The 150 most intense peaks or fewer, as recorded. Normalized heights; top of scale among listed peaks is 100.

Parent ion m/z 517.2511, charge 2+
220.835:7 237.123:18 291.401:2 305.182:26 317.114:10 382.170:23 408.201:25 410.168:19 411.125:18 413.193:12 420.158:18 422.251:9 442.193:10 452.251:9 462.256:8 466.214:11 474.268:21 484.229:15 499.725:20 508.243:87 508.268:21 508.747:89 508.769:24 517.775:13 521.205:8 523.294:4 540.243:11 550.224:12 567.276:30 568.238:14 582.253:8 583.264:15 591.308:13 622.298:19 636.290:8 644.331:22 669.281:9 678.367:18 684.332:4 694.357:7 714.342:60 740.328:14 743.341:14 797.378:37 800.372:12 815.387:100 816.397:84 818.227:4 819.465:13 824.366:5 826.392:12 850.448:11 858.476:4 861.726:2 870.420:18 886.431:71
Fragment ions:
mz,ion
305.182,y(3)
452.251,y(4)
567.276,y(5)
714.342,y(6)
815.387,y(7)
408.201,y(7)(2+)
886.431,y(8)
582.253,b(5)
800.372,b(7)
797.378,y(7)-18
508.243,precursor-18(2+)
508.747,precursor-17(2+)
410.168,internal-FDF
816.397,y(7) iso1
Interpretation: FATFDFASK (confidence 99%)
PTMs: none; Molecular formula: C50H68N10O14; Precursor error: -3.9 ppm; Order not shown by the fragments: S8-K9

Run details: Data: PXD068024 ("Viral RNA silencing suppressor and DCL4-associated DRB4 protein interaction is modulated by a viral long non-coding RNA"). The biological material was derived from Nicotiana benthamiana. Sample details: material: leaf; treatment: TurboID-EYFP-p14 (bait); extract: streptavidin enrichment of biotinylated proteins; dose: 200 µM biotin; time: 40 h post-infiltration plus 6 h biotin; method: timsTOF Pro 2, DDA. Cleavage enzyme: trypsin.